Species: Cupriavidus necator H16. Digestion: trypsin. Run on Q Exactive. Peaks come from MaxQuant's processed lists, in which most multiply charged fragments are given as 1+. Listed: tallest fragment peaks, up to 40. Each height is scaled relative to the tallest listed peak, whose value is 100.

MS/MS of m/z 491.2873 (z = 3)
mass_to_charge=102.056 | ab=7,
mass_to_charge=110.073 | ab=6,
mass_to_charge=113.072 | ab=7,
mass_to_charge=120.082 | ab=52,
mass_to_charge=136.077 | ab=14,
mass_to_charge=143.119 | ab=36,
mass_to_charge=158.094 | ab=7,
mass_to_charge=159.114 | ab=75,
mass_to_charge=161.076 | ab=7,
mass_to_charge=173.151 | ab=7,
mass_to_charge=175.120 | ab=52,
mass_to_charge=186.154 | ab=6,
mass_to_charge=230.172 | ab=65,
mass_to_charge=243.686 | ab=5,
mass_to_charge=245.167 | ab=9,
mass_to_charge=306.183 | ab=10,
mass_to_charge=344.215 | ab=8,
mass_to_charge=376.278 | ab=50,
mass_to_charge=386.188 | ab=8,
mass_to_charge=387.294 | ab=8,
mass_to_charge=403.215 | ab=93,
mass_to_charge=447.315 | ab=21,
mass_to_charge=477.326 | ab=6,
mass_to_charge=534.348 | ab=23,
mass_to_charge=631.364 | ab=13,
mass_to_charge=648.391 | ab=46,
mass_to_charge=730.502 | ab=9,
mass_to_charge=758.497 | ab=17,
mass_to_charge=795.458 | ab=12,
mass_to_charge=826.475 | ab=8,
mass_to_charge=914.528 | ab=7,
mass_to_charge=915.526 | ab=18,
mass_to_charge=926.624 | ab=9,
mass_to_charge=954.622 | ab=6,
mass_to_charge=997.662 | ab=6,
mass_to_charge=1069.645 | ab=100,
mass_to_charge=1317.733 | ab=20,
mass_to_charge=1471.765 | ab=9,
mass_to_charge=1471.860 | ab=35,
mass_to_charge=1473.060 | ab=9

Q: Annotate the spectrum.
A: b6+ 1069.645, y3+ 403.215, intact tag 230.172, y1+ 175.120, precursor+ 1471.860, b3+ 758.497, a5+ 926.624, a3+ 730.502, y3-NH3+ 386.188, b1+ 344.215, y1-NH3+ 158.094, b5+ 954.622

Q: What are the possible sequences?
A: {"(tmt)-NGK(tmt)PVDPMR": "high, 99%"}

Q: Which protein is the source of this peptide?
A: LysM peptidoglycan-binding domain-containing protein (E6A55_12175, A0AAE6DGR4), residues 273 to 281; the same sequence is also encoded elsewhere (other genes: 1).

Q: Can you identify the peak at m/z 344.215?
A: The m/z 344.215 peak is b1+, meaning the first residue (N), charge 1+.

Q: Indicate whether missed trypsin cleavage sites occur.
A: No, none.